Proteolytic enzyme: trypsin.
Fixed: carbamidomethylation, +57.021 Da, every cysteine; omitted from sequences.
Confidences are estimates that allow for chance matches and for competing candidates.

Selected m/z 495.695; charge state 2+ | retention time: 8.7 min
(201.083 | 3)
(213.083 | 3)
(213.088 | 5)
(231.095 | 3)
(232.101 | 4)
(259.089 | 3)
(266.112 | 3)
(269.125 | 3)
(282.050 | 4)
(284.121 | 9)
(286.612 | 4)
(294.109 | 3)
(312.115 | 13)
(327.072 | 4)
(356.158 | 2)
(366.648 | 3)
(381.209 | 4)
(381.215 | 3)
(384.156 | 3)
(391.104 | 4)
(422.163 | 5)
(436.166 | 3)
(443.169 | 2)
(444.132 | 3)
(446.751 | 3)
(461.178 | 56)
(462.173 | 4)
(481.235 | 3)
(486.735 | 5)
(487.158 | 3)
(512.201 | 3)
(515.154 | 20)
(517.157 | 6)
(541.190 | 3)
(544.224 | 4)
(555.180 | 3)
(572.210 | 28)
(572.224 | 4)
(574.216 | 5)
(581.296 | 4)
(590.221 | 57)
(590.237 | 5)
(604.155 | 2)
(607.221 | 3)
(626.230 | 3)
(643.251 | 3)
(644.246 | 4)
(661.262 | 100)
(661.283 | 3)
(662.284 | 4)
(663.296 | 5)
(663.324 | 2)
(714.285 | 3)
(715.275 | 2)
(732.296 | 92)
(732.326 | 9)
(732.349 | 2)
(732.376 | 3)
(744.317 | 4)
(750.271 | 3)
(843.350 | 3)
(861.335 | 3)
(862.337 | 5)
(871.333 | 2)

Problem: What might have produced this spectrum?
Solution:
#1 EEAAEY[Phospho]AK [very strong, 99%]

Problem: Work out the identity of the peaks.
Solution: [(231.10, "a2"), (259.09, "b2"), (286.61, "y4-H2O++"), (312.12, "b3-H2O"), (366.65, "y6++"), (422.16, "y7-H2O++"), (443.17, "y3-H2O"), (461.18, "y3"), (512.20, "b5-H2O"), (515.15, "AAEY[Phospho] internal"), (572.21, "y4-H2O"), (590.22, "y4"), (643.25, "y5-H2O"), (661.26, "y5"), (714.29, "y6-H2O"), (715.28, "y6-NH3"), (732.30, "y6"), (861.34, "y7")]

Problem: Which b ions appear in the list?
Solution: b2.

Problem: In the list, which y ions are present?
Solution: y3, y4, y5, y6 and y7.

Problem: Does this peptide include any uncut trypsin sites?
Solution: Count: 0.

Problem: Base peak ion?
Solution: Identity of m/z 661.262: y5 - the last 5 residues (AEYAK), charge 1+.